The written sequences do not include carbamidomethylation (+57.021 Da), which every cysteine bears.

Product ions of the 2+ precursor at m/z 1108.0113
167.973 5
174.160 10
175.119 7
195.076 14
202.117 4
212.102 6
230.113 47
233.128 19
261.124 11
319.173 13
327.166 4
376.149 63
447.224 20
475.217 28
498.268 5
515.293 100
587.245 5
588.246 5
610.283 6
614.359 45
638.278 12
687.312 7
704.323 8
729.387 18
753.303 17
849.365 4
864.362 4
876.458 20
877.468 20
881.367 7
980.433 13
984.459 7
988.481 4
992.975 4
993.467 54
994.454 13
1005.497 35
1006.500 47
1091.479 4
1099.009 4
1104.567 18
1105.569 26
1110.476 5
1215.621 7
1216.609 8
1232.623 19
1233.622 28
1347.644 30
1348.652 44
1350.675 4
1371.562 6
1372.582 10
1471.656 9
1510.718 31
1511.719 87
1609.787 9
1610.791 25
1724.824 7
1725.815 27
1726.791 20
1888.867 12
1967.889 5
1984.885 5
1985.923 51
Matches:
- TQPYDVYDQ[Deamidated]VEFDVPVGSR (confidence 75%)
- TQPYDVYDQVEFDVPVGSR with an M+1 precursor (confidence 10%)
The 1 Da shift has two readings: isotope or deamidation.
Observed mass: 2214.008 Da
Annotation, assuming the first:
* 175.119 = y1
* 202.117 = a2
* 212.102 = b2-H2O
* 230.113 = b2
* 233.128 = internal PY-CO
* 261.124 = internal PY
* 319.173 = y3
* 327.166 = b3
* 376.149 = internal PYD
* 475.217 = internal PYDV
* 498.268 = y5-NH3
* 515.293 = y5
* 587.245 = b5-H2O
* 614.359 = y6
* 638.278 = internal PYDVY
* 704.323 = b6
* 729.387 = y7
* 849.365 = b7-H2O
* 876.458 = y8
* 877.468 = y8 isotope
* 984.459 = y17-H2O(2+)
* 988.481 = y9-NH3
* 993.467 = y17(2+)
* 1005.497 = y9
* 1099.009 = p-H2O(2+)
* 1104.567 = y10
* 1215.621 = y11-H2O
* 1233.622 = y11
* 1348.652 = y12
* 1511.719 = y13
* 1610.791 = y14
* 1725.815 = y15
* 1888.867 = y16
* 1967.889 = y17-H2O
* 1985.923 = y17

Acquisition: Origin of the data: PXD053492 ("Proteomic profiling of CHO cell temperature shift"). The sample derives from Cricetulus griseus. The sample was digested using trypsin. Peptides were fragmented with HCD and the spectra were recorded on Orbitrap Eclipse.